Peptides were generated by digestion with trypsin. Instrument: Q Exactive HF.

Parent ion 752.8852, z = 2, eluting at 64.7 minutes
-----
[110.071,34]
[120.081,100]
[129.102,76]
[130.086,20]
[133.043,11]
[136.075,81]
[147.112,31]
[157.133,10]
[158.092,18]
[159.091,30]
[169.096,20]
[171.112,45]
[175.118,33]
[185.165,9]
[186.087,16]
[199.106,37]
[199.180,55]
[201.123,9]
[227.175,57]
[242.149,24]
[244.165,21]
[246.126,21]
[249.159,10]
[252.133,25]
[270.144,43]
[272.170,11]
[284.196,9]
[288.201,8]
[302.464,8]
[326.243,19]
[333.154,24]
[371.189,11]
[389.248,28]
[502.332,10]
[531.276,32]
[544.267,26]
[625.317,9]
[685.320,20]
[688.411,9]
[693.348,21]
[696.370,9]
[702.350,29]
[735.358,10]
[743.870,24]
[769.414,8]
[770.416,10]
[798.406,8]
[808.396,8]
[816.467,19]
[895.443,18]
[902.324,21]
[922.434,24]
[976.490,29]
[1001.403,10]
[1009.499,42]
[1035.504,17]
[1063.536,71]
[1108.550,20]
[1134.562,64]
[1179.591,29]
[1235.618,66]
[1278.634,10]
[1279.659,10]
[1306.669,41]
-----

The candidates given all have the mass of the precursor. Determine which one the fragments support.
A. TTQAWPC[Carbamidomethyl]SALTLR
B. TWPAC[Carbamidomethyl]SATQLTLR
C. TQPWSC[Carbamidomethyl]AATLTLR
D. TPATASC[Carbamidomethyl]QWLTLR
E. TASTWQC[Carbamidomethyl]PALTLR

It's D: TPATASC[Carbamidomethyl]QWLTLR. b and y ions matched to peaks: 6 for A, 5 for B, 5 for C, 15 for D and 5 for E.

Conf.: confident
Identified fragments: 133.04 (imm(C(cam))), 158.09 (y1-NH3), 159.09 (imm(W)), 169.10 (internal-PA), 171.11 (a2), 175.12 (y1), 199.11 (b2), 242.15 (a3), 252.13 (b3-H2O), 270.14 (b3), 288.20 (y2), 371.19 (b4), 389.25 (y3), 502.33 (y4), 688.41 (y5), 693.35 (y12-H2O++), 702.35 (y12++), 743.87 (p-H2O++), 816.47 (y6), 976.49 (y7), 1063.54 (y8), 1134.56 (y9), 1235.62 (y10), 1306.67 (y11)
Probable second peptide in the scan: ILVAVNGNVYDVTK, 2+, precursor 752.92. Ions: 147.11 (y1), 227.18 (b2), 326.24 (b3), 625.32 (y5), 895.44 (y8), 1108.55 (y10), 1179.59 (y11)